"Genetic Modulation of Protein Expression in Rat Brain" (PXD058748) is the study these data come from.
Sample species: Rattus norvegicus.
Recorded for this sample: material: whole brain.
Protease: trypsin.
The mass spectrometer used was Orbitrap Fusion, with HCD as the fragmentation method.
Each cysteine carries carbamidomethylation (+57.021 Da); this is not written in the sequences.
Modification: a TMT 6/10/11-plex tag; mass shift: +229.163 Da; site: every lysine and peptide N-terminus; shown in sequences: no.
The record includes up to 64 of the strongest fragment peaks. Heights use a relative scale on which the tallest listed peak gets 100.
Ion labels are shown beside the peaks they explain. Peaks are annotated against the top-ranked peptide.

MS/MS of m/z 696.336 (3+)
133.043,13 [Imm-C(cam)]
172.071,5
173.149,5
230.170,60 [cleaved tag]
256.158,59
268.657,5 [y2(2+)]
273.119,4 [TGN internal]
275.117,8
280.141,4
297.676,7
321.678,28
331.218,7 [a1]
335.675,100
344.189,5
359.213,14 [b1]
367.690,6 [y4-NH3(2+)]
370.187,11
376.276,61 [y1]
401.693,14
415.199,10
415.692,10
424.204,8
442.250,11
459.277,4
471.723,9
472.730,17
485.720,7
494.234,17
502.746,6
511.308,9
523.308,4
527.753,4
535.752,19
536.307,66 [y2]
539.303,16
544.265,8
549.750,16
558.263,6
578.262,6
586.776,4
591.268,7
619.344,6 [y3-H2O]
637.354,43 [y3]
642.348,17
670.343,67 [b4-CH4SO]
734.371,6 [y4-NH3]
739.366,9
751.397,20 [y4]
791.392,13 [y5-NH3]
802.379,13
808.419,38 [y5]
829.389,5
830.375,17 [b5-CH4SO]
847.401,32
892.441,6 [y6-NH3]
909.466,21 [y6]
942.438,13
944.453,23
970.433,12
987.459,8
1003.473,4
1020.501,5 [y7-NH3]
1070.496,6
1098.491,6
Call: EMPM(ox)CRQTGNTCK
Est. probability: 0.55
Alternatives: EM(ox)PMCRQTGNTCK, probability 0.45
Same sequence; the site is what is uncertain.
Protein match: Synaptophysin (Syp, P07825)
Position in protein: 174-186
Neutral mass: 2085.986 Da